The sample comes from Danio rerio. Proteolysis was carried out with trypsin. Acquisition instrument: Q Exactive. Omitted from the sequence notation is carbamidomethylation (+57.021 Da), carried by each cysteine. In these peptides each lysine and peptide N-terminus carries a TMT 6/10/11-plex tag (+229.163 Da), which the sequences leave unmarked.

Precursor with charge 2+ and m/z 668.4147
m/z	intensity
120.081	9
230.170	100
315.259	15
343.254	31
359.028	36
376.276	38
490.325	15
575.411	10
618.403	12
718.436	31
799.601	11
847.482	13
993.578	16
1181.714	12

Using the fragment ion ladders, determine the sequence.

The 2+ precursor at m/z 668.4147 corresponds to a neutral mass of 1334.815 Da.

y fragments, read from the C-terminus, starting with one water and one proton (19.018):
y1 376.276: +357.258 = K(+229.16)
y3 618.403: +242.127 = a gap, perhaps E + L/I
y 993.578: +375.175 = a gap, not read here
From the last y ion up to MH+: 342.24 = L/I with the terminal +229.16

b ladder, read from the N-terminal end, beginning with a proton (1.007):
b1 343.254: +342.247 = L/I with the terminal +229.16
b2 490.325: +147.071 = F
b4 718.436: +228.111 = a gap, perhaps D + L/I, or E + V, or M + P
b5 847.482: +129.046 = E
Interval from the last b ion to the full peptide (MH+ less H2O): 470.33 = a gap, perhaps K(+229.16) + L/I

Between the cleavages of b 847.482 and y 376.276, by the precursor mass: 113.07 = L/I

Putting the steps together: LF[228.111 Da]ELK. This is not a full sequence. Each L may be isoleucine.

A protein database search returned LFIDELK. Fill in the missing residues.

Gap 228.111 -> ID (228.111)
Total: 1334.822 Da calculated, 1334.815 Da from the precursor.

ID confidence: firm, 98%
Peak annotations: Imm-F 120.08, whole tag 230.17, a1 315.26, b1 343.25, y1 376.28, b2 490.33, a3 575.41, y3 618.40, b4 718.44, b5 847.48, y6 993.58